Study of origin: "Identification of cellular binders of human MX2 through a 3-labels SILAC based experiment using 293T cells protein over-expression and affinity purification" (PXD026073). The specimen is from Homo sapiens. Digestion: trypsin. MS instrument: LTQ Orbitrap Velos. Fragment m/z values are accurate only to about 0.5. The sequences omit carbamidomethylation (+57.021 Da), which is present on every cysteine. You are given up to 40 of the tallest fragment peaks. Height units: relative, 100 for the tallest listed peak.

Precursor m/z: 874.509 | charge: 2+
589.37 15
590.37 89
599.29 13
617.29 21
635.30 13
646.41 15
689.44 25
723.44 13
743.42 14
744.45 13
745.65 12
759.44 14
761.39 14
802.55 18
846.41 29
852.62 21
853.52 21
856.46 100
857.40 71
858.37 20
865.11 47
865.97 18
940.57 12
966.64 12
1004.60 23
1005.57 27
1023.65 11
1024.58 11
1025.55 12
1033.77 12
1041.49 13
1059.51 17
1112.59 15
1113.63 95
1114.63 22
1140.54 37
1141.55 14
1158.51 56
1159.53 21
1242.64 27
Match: GSLTFEPLTLVPIQTK[Label:2H(4)], 0.90
Chemical formula: C81H130[2H]4N18O24; Explained intensity: 49%; Backbone bonds with an ion: 4 of 15; Protein's organism: Homo sapiens; Precursor neutral mass: 1747.003 Da; Order not fixed by the main ion series: G1-F5, P7-L10, P12-K16
Fragment annotation: 1113.63 = y10, 590.37 = y5, 1158.51 = b11, 865.11 = precursor-H2O++, 1140.54 = b11-H2O, 1242.64 = y11, 689.44 = y6, 1114.63 = y10 isotope, 1159.53 = b11 isotope, 617.29 = b6-H2O, 802.55 = y7 or y14++, 1059.51 = b10, 1141.55 = b11-H2O isotope, 635.30 = b6, 1041.49 = b10-H2O